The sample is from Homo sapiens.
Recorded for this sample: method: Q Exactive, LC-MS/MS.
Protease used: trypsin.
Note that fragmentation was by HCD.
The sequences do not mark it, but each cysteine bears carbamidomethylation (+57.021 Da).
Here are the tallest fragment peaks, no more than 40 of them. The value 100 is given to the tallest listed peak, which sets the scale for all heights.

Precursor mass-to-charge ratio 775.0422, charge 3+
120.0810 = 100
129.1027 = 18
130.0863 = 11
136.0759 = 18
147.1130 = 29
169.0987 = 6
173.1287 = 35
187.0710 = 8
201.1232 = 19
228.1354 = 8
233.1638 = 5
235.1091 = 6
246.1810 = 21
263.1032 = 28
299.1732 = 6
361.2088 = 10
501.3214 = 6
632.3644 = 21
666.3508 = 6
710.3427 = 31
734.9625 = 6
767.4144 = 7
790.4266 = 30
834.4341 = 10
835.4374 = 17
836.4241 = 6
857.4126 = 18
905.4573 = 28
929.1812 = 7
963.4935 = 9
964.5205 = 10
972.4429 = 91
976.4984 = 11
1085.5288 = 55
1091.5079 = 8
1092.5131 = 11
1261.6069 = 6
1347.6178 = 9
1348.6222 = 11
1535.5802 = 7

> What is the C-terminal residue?
Lysine (K)

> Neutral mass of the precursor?
The m/z less the proton mass (1.00728), all multiplied by 3, is 2322.105 Da.

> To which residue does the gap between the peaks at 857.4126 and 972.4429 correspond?
Gap 115.0303: aspartate (D), residue mass 115.0269.

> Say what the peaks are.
{"y1": 147.11, "y2": 246.18, "y3": 361.21, "y6": 632.36, "y8": 790.43, "y9": 905.46, "y10": 976.50, "y11": 1091.51, "b6": 710.34, "b7": 857.41, "b8": 972.44, "b9": 1085.53, "b11": 1347.62, "y1-H2O": 129.10, "y1-NH3": 130.09, "internal DA": 187.07, "internal FD-CO": 235.11, "internal FD": 263.10, "imm(F)": 120.08, "y11 isotope": 1092.51, "b11 isotope": 1348.62}

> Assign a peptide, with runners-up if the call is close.
(pyro)-QEIREAFDLFDADGTGTIDVK
Reliability: very high, 99%

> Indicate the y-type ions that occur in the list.
y1, y2, y3, y6, y8, y9, y10 and y11.

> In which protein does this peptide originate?
Centrin-2 (CETN2, P41208), residues 31 to 51.